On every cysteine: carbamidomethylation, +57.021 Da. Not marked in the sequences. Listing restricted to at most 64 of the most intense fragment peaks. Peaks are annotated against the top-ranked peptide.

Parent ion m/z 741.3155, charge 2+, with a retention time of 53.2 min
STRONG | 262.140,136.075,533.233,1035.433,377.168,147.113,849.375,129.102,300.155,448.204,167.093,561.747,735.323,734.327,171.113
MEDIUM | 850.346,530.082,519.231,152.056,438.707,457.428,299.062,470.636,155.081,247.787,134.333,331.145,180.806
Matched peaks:
y1 +K 147.113
y2 +D 262.140
y3 +D 377.168
y4 +A 448.204
y5 +A 519.231
y7 +NT 734.327
y8 +N[Deamidated] 849.375
y9 +W 1035.433
b2 +LG 171.113
b3 +E 300.155
y1-H2O 129.102
Potential peptides:
- LGEM[Oxidation]WN[Deamidated]NTAADDK	probable, 85%
- LGEM[Oxidation]WNN[Deamidated]TAADDK	unlikely, 15%
The peaks do not settle the modification site.
Mods: oxidation on M4 and deamidation on N6; Chemical formula: C61H92N16O25S; Calculated mass: 1480.6140 Da; Explained intensity: 47%; Cleavages seen: 10 of 12; Measured neutral mass: 1480.616 Da; Residues the ladder does not order: L1-G2, N7-T8

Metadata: The sample under study is from Mus musculus. Sample conditions: material: retina; genotype: Pde6b rd10 homozygous; health: retinitis pigmentosa model; time: postnatal day 38; setting: dark rearing to postnatal day 28, then cyclic light rearing for 9 days; sex: female. Protease used: trypsin. MS2 spectra: HCD, acquired on Q Exactive.